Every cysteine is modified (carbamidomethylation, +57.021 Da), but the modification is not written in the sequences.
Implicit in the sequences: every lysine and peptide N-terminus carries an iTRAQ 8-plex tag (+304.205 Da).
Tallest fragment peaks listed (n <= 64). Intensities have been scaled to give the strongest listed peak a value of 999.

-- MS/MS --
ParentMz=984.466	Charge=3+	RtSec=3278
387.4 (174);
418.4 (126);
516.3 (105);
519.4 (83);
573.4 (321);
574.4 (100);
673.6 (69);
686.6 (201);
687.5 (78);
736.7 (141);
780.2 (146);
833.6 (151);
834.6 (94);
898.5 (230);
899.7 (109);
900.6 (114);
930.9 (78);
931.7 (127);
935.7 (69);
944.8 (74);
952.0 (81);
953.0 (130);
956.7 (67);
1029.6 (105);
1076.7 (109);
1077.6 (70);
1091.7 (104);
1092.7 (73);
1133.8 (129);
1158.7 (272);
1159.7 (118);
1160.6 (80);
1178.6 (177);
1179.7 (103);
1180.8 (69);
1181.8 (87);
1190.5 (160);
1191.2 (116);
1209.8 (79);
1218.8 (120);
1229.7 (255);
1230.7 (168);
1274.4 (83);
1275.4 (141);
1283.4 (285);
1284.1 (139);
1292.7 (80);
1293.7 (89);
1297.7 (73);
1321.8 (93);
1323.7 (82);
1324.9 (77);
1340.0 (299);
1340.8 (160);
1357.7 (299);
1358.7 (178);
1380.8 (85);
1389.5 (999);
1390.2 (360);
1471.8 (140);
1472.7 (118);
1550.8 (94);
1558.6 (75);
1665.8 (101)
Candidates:
  LTSFM[+15.9949]EEAQNSTNSEEM[+15.9949]LGEIVR (99%)
Elemental formula: C115[13C]7H199N32[15N]O47S2; Monoisotopic mass: 2950.3843 Da; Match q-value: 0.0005; Protein match: Cap binding complex dependent translation initiation factor (Ctif, D3ZD47); Location: 418-440; Order not fixed by the main ion series: S3-M5
Explained peaks: y3 (387.4), y4 (516.3), y5 (573.4), y6 (686.6), y7 (833.6), y9 (1091.7), y10 (1178.6), y11 (1292.7), b1 (418.4), b2 (519.4), b5 (900.6), b6 (1029.6), b7 (1158.7), b8 (1229.7), b9 (1357.7), b10 (1471.8), b11^2 (780.2), b14^2 (930.9), b17^2 (1133.8), b19^2 (1218.8), b20^2 (1283.4), b21^2 (1340.0), b22^2 (1389.5), b19-H2O^2 (1209.8), y5 isotope (574.4), y6 isotope (687.5), y7 isotope (834.6), y9 isotope (1092.7), b7 isotope (1159.7), y10 isotope (1179.7), b8 isotope (1230.7), b9 isotope (1358.7), b10 isotope (1472.7)

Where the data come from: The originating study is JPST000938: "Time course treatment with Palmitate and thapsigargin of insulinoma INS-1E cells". Sample origin: Rattus rattus. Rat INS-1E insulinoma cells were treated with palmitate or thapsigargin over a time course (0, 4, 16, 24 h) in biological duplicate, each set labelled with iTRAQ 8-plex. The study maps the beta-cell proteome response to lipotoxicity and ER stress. Experimental condition: material: INS-1E insulinoma cells; strain: INS-1E. Digestion: trypsin. Instrument = LTQ Orbitrap Velos; fragmentation = CID. Fragment tolerance: 0.5 m/z.